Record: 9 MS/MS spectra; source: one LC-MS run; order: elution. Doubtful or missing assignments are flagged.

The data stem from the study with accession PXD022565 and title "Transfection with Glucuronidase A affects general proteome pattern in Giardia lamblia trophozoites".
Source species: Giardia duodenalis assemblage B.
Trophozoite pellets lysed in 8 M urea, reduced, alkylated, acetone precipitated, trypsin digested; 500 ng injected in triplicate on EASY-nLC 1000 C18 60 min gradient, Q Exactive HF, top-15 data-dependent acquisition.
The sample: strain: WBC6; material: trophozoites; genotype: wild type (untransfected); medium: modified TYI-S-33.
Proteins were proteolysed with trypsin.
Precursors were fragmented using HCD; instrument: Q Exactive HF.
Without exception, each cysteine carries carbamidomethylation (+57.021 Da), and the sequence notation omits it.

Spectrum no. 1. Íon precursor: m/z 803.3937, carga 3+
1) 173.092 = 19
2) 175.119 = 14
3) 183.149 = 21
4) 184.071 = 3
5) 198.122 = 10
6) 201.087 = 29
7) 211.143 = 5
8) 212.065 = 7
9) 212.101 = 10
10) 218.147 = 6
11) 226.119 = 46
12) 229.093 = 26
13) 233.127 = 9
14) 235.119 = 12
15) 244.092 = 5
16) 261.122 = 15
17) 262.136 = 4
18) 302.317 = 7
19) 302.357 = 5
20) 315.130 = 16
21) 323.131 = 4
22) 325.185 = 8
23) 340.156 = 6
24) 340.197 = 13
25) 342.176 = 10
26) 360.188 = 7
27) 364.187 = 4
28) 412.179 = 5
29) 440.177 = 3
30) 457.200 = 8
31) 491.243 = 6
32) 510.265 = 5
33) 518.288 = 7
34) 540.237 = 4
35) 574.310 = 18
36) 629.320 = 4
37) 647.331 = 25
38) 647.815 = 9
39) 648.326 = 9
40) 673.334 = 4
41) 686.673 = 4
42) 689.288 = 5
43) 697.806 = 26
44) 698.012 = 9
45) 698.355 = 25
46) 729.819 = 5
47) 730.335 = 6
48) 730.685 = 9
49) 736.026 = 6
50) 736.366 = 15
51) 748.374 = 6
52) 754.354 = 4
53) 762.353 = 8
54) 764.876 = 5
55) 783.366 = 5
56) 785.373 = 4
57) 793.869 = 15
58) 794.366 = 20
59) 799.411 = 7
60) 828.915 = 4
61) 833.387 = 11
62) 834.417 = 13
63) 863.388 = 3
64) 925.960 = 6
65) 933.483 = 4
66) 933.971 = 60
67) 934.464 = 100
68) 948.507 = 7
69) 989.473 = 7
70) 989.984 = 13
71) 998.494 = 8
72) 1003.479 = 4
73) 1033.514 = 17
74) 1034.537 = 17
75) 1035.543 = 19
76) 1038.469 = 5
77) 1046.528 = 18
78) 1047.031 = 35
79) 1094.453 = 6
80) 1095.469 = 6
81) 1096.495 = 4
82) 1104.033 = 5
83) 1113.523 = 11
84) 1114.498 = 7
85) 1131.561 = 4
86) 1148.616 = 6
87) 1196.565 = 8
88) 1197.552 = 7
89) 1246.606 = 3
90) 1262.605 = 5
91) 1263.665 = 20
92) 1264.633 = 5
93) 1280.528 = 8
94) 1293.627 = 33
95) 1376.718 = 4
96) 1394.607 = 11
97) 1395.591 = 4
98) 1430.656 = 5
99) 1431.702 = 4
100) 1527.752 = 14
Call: AENPQPN(+0.98)KPHPYVTADELTER selected as M+1 (confidence 50%); alternatively AENPQPNKPHPYVTADELTER selected as M+2 (confidence 35%); alternatively AENPQ(+0.98)PNKPHPYVTADELTER selected as M+1 (confidence 5%)
The extra dalton could be deamidation or an isotope peak.
Matched peaks for the first candidate: a2 173.092, y1 175.119, b2 201.087, b3 315.130, internal-PYV 360.188, internal-YVT 364.187, b4 412.179, y4 518.288, b5 540.237, y5-H2O 629.320, y5 647.331, y6 762.353, y7 833.387, b8-NH3 863.388, y16-NH3^2 925.960, y8 934.464, y17-H2O^2 989.473, y17-NH3^2 989.984, y17^2 998.494, y9 1033.514, y18^2 1047.031, b10-H2O 1096.495, y19^2 1104.033, y10 1196.565, y11 1293.627, y13 1527.752

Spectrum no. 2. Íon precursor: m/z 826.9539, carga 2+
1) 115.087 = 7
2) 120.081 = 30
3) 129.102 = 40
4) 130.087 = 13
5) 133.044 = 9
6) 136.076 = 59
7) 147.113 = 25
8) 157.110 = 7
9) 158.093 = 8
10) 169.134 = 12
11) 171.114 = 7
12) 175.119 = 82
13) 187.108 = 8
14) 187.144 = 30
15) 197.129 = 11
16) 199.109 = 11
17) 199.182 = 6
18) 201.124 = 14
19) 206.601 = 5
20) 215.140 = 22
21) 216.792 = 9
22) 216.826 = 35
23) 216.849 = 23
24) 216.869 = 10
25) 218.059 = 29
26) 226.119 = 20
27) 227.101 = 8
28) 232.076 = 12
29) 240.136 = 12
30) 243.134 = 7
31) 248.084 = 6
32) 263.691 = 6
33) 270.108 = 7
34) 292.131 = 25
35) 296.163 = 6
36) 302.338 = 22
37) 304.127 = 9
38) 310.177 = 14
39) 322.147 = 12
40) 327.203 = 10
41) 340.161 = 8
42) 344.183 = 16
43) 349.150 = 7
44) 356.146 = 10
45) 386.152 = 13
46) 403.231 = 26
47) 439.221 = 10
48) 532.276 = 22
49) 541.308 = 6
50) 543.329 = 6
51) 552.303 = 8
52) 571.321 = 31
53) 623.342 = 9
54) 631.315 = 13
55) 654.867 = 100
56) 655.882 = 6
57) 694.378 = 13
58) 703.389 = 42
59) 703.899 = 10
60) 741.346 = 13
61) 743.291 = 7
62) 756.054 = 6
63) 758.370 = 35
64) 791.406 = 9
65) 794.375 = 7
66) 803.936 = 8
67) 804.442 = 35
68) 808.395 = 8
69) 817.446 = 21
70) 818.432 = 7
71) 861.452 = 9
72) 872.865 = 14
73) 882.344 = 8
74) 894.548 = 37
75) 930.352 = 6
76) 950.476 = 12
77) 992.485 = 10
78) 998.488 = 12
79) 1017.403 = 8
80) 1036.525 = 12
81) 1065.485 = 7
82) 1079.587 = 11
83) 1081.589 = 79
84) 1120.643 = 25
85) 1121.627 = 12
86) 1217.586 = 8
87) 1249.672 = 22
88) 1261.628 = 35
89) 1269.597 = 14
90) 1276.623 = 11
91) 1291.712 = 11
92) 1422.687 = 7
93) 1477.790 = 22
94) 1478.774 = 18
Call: TLEARPLIPEEVER selected as M+1 (confidence 99%)
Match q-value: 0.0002
Matched peaks: y1-H2O 157.110, y1-NH3 158.093, y1 175.119, a2 187.144, b2-H2O 197.129, b2 215.140, b3 344.183, internal-PEE 356.146, y3 403.231, y4 532.276, y9^2 541.308, a5 543.329, b10-NH3^2 552.303, b5 571.321, y11^2 654.867, y6-NH3 741.346, y6 758.370, prec-H2O^2 817.446, b8 894.548, y9 1081.589, b10 1120.643, b11 1249.672, y11-NH3 1291.712, b13 1477.790

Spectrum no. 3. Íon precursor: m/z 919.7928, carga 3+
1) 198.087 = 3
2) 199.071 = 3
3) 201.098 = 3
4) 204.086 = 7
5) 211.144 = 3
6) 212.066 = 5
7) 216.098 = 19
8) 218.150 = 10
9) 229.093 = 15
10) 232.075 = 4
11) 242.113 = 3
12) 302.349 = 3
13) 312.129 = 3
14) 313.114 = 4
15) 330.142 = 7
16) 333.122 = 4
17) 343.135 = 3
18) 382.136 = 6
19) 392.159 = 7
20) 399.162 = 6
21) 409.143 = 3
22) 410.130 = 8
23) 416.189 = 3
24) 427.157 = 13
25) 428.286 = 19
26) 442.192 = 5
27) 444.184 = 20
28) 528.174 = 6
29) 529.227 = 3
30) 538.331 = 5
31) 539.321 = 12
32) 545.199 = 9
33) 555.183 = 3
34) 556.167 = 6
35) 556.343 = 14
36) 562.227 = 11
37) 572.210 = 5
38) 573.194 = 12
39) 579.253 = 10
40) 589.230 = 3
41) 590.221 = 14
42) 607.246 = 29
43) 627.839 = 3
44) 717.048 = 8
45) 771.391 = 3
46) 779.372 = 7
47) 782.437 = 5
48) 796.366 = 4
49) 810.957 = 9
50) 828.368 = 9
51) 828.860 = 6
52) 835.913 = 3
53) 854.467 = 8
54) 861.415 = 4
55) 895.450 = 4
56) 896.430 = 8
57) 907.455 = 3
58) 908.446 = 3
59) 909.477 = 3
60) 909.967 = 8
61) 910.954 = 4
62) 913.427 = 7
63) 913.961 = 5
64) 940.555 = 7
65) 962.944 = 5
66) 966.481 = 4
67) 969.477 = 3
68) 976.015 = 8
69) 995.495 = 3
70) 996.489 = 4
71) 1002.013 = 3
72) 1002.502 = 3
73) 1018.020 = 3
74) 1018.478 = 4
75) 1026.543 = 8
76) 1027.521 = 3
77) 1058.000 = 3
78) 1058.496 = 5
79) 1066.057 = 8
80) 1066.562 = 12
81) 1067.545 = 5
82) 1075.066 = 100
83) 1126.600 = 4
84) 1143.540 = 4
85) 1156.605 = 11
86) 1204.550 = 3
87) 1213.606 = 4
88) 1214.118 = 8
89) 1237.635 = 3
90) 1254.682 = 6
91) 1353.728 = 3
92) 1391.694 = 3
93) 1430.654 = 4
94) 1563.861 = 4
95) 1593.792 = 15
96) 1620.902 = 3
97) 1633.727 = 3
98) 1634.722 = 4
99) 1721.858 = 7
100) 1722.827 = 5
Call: TNNNYPTDQSGPLVQADRLDQPIAK selected as M+2 (confidence 99%)
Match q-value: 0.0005
Matched peaks: b2-H2O 198.087, b2-NH3 199.071, internal-NN-CO 201.098, internal-PL 211.144, b2 216.098, y2 218.150, internal-NN 229.093, internal-SGP 242.113, b3-H2O 312.129, b3-NH3 313.114, b3 330.142, internal-NNN 343.135, internal-NNY 392.159, a4 416.189, b4-NH3 427.157, y4 428.286, internal-PTDQ 442.192, b4 444.184, internal-PTDQS 529.227, y5-NH3 539.321, y5 556.343, a5 579.253, b5-H2O 589.230, b5-NH3 590.221, b5 607.246, y11^2 627.839, y14^2 782.437, y15^2 810.957, y16^2 854.467, y8 940.555, y18^2 976.015, y19-NH3^2 1018.020, y19^2 1026.543, y20-H2O^2 1066.057, y20-NH3^2 1066.562, y20^2 1075.066, y21^2 1156.605, b22-NH3^2 1204.550, y22^2 1213.606, y22^2 13C 1214.118, y11-NH3 1237.635, y11 1254.682, y12 1353.728, y14 1563.861, y15 1620.902

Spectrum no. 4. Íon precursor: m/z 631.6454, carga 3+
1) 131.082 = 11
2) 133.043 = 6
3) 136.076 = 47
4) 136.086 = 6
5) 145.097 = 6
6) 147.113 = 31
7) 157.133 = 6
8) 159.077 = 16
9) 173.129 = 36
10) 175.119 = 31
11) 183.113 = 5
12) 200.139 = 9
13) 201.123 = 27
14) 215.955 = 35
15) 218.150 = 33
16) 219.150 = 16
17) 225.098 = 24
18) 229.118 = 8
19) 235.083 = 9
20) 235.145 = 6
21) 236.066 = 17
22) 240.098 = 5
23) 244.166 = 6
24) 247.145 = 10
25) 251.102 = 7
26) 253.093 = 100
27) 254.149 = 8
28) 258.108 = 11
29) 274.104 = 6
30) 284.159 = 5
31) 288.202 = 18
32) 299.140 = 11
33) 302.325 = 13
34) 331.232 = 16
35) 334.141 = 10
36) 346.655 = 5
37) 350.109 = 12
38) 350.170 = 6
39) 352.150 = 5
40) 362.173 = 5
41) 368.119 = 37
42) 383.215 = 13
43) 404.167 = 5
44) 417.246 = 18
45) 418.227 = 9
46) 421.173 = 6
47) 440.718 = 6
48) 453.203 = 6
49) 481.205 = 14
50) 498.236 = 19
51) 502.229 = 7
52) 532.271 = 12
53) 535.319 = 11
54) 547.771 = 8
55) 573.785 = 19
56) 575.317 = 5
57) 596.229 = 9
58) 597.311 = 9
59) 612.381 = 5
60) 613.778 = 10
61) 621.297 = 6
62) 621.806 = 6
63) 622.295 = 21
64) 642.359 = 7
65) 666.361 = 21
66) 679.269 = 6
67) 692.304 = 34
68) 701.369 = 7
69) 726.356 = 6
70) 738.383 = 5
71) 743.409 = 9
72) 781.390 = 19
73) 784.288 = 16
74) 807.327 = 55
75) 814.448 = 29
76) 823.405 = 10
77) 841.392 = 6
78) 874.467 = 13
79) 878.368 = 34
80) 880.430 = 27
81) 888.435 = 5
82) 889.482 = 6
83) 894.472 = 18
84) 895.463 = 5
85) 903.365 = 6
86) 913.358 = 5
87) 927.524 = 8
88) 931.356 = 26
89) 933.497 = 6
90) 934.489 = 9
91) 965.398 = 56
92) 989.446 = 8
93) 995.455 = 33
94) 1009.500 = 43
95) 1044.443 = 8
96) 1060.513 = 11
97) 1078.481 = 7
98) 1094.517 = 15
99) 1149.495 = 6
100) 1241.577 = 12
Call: ISTSYVFVDGPEVDAHR selected as M+1 (confidence 99%)
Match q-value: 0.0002
Matched peaks: imm. Y 136.076, a2 173.129, y1 175.119, b2-H2O 183.113, b2 201.123, b3-H2O 284.159, internal-TSY-H2O 334.141, internal-SYV 350.170, internal-TSY 352.150, internal-FVD 362.173, y3 383.215, y8^2 440.718, y4 498.236, y10^2 547.771, y5 597.311, y11^2 621.297, y6 726.356, y7 823.405, y8 880.430, y9 995.455, y10 1094.517, y11 1241.577

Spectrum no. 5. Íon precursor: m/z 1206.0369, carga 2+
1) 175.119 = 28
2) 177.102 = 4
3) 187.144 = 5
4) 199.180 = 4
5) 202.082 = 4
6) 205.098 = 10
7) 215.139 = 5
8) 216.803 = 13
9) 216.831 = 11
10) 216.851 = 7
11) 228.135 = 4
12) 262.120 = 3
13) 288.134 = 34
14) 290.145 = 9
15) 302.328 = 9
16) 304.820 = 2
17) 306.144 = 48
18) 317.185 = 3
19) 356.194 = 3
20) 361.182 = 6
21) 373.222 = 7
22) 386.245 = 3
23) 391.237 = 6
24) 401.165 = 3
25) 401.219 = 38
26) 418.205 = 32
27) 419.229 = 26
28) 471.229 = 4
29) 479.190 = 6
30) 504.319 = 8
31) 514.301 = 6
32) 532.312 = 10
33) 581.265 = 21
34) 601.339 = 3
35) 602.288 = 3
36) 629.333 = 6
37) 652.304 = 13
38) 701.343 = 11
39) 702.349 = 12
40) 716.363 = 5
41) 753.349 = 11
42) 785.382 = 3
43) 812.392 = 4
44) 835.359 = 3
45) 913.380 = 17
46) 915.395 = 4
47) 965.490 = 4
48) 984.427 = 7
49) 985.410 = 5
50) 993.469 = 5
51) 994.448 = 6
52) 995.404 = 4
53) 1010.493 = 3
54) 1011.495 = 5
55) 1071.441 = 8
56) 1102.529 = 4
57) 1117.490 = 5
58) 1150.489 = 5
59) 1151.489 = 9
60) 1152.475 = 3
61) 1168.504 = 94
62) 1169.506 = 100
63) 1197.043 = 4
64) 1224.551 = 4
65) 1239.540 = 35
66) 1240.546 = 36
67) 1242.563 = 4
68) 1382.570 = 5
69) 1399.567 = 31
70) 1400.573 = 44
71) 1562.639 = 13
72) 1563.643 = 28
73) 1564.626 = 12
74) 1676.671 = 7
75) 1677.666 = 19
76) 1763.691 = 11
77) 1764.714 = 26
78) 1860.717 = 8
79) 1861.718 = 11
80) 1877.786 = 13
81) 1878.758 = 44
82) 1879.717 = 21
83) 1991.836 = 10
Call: GFTLINSN(+0.98)YCAPSACTAYGADR selected as M+1 (confidence 60%); alternatively GFTLIN(+0.98)SNYCAPSACTAYGADR selected as M+1 (confidence 25%)
Matched peaks for the first candidate: y1 175.119, a2 177.102, internal-TL-CO 187.144, internal-NS 202.082, b2 205.098, internal-TL 215.139, internal-IN 228.135, b3-H2O 288.134, y2 290.145, b3 306.144, y3 361.182, b4-H2O 401.219, y4 418.205, b4 419.229, a5 504.319, b5-H2O 514.301, b5 532.312, y5 581.265, b6-NH3 629.333, y6 652.304, b7-NH3 716.363, y7 753.349, y8 913.380, y9 984.427, b9-H2O 993.469, b9-NH3 994.448, y10 1071.441, y11-H2O 1150.489, y11-NH3 1151.489, y11 1168.504, y11 13C 1169.506, b11-H2O 1224.551, y12 1239.540, y12 13C 1240.546, b11 1242.563, y13 1399.567, y13 13C 1400.573, y14 1562.639, y14 13C 1563.643, y15 1677.666, y16 1764.714, y17-H2O 1860.717, y17-NH3 1861.718, y17 1878.758, y18 1991.836

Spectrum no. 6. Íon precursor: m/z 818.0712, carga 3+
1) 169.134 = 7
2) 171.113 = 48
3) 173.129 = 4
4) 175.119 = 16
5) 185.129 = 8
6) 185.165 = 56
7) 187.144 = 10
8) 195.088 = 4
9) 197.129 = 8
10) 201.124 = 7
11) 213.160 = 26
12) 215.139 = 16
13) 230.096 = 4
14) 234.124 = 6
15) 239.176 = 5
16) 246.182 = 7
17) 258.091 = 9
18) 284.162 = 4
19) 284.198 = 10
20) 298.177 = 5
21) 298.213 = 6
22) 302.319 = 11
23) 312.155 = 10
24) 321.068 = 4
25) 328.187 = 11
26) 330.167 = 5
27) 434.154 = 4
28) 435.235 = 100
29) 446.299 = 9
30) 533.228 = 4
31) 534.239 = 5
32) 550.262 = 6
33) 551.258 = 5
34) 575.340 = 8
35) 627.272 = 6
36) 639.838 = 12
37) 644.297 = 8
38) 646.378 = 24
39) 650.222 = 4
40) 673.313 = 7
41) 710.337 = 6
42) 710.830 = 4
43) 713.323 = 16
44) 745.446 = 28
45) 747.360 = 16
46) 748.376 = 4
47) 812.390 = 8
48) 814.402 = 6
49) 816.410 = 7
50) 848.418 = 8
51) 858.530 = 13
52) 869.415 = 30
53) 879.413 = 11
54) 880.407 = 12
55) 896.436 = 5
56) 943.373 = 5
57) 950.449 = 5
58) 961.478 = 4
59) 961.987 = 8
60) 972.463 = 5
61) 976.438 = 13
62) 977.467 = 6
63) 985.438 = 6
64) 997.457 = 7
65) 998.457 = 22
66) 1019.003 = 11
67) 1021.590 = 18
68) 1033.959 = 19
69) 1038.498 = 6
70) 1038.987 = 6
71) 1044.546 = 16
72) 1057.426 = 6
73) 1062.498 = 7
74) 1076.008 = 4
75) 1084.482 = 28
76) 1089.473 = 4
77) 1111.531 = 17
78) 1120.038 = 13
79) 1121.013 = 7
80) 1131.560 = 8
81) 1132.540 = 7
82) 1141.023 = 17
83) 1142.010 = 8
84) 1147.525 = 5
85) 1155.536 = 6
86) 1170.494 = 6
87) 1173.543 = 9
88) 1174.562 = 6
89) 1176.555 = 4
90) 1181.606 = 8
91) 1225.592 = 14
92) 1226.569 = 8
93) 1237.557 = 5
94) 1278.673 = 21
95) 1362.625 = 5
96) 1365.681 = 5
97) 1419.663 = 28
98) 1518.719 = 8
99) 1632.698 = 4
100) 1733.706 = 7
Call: VLDSDGGKAENSPCYLVAESLVK selected as M+1 (confidence 99%)
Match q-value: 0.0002
Matched peaks: a2 185.165, b2 213.160, y4-NH3^2 215.139, y2 246.182, internal-LVA 284.198, internal-ESL-H2O 312.155, b3 328.187, internal-ESL 330.167, y4 446.299, internal-PCYL 534.239, y5 575.340, y11^2 639.838, b7 644.297, y6 646.378, y7 745.446, y8 858.530, y18^2 961.478, y18^2 13C 961.987, b10 972.463, y19^2 1019.003, y9 1021.590, y21-NH3^2 1111.531, y21^2 1120.038, b12-H2O 1155.536, b12 1173.543, y22^2 1176.555, y10 1181.606, y11 1278.673

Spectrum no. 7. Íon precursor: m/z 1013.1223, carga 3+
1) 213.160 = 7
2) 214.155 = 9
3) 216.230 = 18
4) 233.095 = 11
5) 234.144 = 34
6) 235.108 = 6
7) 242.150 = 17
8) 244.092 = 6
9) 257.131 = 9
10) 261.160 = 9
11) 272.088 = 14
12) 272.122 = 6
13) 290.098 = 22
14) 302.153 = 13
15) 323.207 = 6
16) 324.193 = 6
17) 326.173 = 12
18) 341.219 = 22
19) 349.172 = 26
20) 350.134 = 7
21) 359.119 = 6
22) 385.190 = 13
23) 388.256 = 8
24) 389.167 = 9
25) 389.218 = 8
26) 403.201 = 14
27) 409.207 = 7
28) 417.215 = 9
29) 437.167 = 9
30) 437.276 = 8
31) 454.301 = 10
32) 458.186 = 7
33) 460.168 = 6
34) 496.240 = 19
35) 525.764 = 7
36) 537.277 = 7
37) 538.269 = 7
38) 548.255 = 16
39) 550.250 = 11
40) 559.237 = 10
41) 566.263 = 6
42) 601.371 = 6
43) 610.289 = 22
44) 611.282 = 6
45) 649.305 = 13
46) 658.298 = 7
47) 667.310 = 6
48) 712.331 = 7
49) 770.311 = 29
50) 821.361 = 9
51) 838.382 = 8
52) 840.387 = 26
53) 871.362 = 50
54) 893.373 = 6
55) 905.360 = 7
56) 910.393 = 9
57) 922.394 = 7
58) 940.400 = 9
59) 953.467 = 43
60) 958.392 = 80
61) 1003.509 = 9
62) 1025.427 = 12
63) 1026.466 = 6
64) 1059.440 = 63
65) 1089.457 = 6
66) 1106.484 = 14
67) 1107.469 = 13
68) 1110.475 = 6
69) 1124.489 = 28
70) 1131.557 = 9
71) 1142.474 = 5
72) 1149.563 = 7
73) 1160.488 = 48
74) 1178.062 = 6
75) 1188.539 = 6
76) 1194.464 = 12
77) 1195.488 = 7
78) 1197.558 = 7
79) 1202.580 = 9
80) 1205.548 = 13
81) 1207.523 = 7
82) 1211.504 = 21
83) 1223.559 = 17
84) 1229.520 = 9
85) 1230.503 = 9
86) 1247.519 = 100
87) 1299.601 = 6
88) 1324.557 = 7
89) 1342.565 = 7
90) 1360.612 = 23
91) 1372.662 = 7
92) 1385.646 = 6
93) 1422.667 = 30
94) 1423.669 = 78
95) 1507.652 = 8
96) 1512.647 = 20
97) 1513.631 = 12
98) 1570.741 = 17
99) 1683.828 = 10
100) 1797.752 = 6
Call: GIM(+15.99)TYTNEDVVSSDFLSTTSTCNFDSK selected as M+2 (confidence 80%); alternatively GIM(+15.99)TYTN(+0.98)EDVVSSDFLSTTSTCNFDSK selected as M+1 (confidence 10%)
The extra dalton could be deamidation or an isotope peak.
Matched peaks for the first candidate: y2 234.144, internal-SSD-H2O 272.088, internal-SSD 290.098, y3 349.172, internal-SDF 350.134, internal-NED 359.119, internal-VSSD 389.167, internal-SSDF 437.167, internal-NEDV 458.186, internal-TNED 460.168, y4 496.240, y5 610.289, y6 770.311, y7 871.362, y8 958.392, y9 1059.440, y10-H2O 1142.474, y10 1160.488, y11-H2O 1229.520, y11-NH3 1230.503, y11 1247.519, y12 1360.612

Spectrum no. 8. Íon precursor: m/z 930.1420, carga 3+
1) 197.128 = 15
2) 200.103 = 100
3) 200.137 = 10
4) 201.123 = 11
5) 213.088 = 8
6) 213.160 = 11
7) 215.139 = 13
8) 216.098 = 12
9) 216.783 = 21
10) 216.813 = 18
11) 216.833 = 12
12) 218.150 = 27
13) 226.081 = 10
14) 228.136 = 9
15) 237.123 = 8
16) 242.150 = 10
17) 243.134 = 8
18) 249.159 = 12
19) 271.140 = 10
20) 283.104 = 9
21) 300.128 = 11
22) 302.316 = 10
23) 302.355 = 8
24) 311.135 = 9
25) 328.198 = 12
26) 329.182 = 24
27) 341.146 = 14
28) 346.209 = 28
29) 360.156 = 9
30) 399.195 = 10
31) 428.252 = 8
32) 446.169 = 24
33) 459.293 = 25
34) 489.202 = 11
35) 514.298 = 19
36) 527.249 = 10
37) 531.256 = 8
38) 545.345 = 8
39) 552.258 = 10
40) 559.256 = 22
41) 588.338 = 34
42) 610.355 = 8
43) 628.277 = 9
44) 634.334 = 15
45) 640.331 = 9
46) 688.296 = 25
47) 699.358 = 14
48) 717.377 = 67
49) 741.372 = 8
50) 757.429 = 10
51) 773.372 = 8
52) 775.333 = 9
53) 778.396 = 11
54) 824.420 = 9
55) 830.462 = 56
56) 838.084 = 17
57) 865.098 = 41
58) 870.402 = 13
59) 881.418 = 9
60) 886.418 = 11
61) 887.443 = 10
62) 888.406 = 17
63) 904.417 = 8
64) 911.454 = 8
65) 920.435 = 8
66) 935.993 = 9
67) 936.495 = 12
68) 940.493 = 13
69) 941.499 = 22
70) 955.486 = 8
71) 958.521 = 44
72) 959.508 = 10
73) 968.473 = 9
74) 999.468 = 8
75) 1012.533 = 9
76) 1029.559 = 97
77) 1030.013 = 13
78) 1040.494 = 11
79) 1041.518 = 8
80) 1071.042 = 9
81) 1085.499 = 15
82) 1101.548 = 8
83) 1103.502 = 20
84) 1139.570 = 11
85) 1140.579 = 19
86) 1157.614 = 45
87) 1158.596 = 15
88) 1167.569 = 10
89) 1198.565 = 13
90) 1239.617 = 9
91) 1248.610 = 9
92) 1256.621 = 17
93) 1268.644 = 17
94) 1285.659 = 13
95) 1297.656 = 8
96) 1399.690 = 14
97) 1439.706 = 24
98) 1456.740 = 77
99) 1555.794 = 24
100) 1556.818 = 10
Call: AQM(+15.99)DIESLNTLVGNQQAQIEELQAK selected as M+1 (confidence 80%); alternatively AQM(+15.99)DIESLN(+0.98)TLVGNQQAQIEELQAK (confidence 5%)
The extra dalton could be deamidation or an isotope peak.
Matched peaks for the first candidate: internal-TL-H2O 197.128, b2 200.103, y2-NH3 201.123, internal-LV 213.160, internal-TL 215.139, internal-NT 216.098, y2 218.150, internal-LN 228.136, internal-QI 242.150, internal-IE 243.134, internal-VGN 271.140, internal-GNQ 300.128, y3-H2O 328.198, y3-NH3 329.182, y3 346.209, internal-NTLV 428.252, y4 459.293, y5 588.338, y11-H2O^2 634.334, y6 717.377, y7 830.462, b8 904.417, y8-NH3 941.499, y8 958.521, y9-NH3 1012.533, y9 1029.559, y10-NH3 1140.579, y10 1157.614, y11-NH3 1268.644, y13-NH3 1439.706, y13 1456.740, y14 1555.794

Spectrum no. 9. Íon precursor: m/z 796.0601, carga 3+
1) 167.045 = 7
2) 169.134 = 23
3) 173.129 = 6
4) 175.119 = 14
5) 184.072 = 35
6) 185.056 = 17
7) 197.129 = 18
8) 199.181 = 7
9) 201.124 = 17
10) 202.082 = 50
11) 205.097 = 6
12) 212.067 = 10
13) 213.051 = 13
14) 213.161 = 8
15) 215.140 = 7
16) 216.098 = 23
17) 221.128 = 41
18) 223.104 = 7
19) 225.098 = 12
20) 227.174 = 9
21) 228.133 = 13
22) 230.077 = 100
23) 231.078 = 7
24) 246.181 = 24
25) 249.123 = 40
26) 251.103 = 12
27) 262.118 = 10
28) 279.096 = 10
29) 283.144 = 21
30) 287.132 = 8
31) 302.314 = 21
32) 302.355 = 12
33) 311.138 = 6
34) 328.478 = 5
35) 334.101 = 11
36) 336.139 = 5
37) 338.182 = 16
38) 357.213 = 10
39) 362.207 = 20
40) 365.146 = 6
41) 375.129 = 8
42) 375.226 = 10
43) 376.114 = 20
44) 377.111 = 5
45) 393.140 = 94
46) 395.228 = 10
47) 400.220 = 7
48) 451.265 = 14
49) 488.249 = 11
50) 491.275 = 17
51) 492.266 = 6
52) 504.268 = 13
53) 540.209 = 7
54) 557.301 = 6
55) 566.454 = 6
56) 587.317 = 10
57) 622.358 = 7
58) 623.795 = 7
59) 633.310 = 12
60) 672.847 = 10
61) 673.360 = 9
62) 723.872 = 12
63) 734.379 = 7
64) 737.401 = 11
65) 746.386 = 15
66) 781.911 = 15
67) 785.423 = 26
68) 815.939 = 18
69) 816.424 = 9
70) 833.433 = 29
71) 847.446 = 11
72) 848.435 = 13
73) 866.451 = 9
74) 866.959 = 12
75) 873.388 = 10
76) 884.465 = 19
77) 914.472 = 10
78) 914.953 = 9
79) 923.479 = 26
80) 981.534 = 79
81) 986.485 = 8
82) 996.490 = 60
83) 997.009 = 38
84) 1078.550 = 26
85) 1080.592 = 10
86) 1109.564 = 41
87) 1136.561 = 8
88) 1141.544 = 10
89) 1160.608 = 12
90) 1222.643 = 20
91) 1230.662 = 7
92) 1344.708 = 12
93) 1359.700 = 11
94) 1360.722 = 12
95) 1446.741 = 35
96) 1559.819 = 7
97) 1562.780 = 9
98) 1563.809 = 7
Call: NDYFNTAISHLIYSIEEEVK selected as M+1 (confidence 99%)
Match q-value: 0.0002
Matched peaks: internal-IS-CO 173.129, internal-LI-CO 199.181, internal-IS 201.124, a2 202.082, b2-H2O 212.067, b2-NH3 213.051, internal-NT 216.098, internal-SH 225.098, internal-LI 227.174, b2 230.077, b2 13C 231.078, y2 246.181, internal-YS 251.103, internal-FN 262.118, internal-DY 279.096, internal-YF-CO 283.144, internal-YF 311.138, internal-ISH 338.182, y3-H2O 357.213, a3 365.146, b3-H2O 375.129, y3 375.226, b3-NH3 376.114, b3 393.140, internal-NTAI 400.220, internal-ISHL 451.265, y4 504.268, b4 540.209, y5 633.310, y12^2 723.872, y6 746.386, y14^2 815.939, y7 833.433, y15^2 866.451, y15^2 13C 866.959, y16-H2O^2 914.472, y16-NH3^2 914.953, y16^2 923.479, y8 996.490, y17^2 997.009, y18^2 1078.550, y9 1109.564, y10 1222.643, y11 1359.700, y12 1446.741, y13 1559.819